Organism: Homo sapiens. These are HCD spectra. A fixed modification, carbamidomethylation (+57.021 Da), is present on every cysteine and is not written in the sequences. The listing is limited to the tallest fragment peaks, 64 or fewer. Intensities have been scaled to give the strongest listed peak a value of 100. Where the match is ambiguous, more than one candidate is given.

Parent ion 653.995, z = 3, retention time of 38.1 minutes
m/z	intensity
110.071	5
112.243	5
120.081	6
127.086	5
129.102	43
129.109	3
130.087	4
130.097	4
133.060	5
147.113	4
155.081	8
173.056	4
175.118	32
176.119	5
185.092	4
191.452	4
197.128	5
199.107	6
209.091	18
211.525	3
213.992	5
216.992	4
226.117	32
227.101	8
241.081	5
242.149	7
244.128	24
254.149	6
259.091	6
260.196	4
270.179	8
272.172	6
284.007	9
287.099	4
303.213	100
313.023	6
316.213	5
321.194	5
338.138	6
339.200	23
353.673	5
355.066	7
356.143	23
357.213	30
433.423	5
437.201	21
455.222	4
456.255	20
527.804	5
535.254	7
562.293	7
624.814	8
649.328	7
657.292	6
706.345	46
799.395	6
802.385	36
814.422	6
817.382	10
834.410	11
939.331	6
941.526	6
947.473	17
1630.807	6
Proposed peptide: DKLPEEMGLLQGSSGDKR, 99%
Modified residues: none; Theoretical neutral mass: 1958.9731 Da; Protein match: Cell surface glycoprotein MUC18 (MCAM, P43121); Position in protein: 615-632; Organism: Homo sapiens; Measured neutral mass: 1958.963 Da; Order not fixed by the main ion series: D1-K2, P4-E6, M7-L9, S14-D16
Peak assignments:
110.071	5	none
112.243	5	none
120.081	6	none
127.086	5	none
129.102	43	none
129.109	3	none
130.087	4	none
130.097	4	none
133.060	5	none
147.113	4	none
155.081	8	none
173.056	4	int GD
175.118	32	y1
176.119	5	y1 13C
185.092	4	none
191.452	4	none
197.128	5	none
199.107	6	none
209.091	18	none
211.525	3	none
213.992	5	none
216.992	4	none
226.117	32	b2-H2O
227.101	8	b2-NH3
241.081	5	int EE-H2O
242.149	7	int LQ
244.128	24	b2
254.149	6	none
259.091	6	int EE
260.196	4	none
270.179	8	none
272.172	6	none
284.007	9	none
287.099	4	none
303.213	100	y2
313.023	6	none
316.213	5	none
321.194	5	none
338.138	6	none
339.200	23	b3-H2O
353.673	5	y7^2
355.066	7	none
356.143	23	int PEE
357.213	30	b3
433.423	5	none
437.201	21	none
455.222	4	none
456.255	20	none
527.804	5	none
535.254	7	none
562.293	7	y5
624.814	8	y12^2
649.328	7	y6
657.292	6	int PEEMGL
706.345	46	y7
799.395	6	none
802.385	36	y15^2
814.422	6	none
817.382	10	y8-NH3
834.410	11	y8
939.331	6	none
941.526	6	none
947.473	17	y9
1630.807	6	none